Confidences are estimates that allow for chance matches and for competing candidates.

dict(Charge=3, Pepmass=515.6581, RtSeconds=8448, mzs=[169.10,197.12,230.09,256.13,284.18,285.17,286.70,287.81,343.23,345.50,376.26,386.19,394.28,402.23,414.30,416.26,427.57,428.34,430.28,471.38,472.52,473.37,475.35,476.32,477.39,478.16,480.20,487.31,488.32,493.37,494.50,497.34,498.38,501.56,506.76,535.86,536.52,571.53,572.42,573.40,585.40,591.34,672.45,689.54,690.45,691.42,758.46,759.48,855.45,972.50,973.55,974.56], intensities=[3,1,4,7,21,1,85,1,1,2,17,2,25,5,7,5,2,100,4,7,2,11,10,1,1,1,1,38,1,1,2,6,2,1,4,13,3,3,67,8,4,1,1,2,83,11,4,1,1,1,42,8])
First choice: [+229.1629]-LFTVPWPVK[+229.1629]
Certainty: confident, 99%
Modifications: a TMT 6/10/11-plex tag on the N-terminus and a TMT 6/10/11-plex tag on K9; Elemental formula: C72[13C]8H123N13[15N]2O15; Error: -0.5 ppm; Intensity explained: 80%; Bonds covered: 5 of 8; Source protein: Alpha-ketoglutarate-dependent dioxygenase FTO (FTO, Q9C0B1); Location: 113-121; Organism: Homo sapiens
Fragment assignments: y5++ = 428.34; y3++ = 286.70; b4+ = 690.45; y3+ = 572.42; b6+ = 973.55; b6++ = 487.31; b5++ = 394.28; y1+ = 376.26; b7++ = 535.86; b4+ 13C = 691.42; y2+ = 475.35; b6+ 13C = 974.56; y4+ = 758.46; b8++ = 585.40; y2+ 13C = 476.32; y4+ 13C = 759.48

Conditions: The sample is from Homo sapiens. The sample: fraction: 18. Digestion of the proteins employed trypsin. Note that the data were acquired on Orbitrap Fusion Lumos with CID fragmentation. MS2 resolution: low (0.5 m/z tolerance).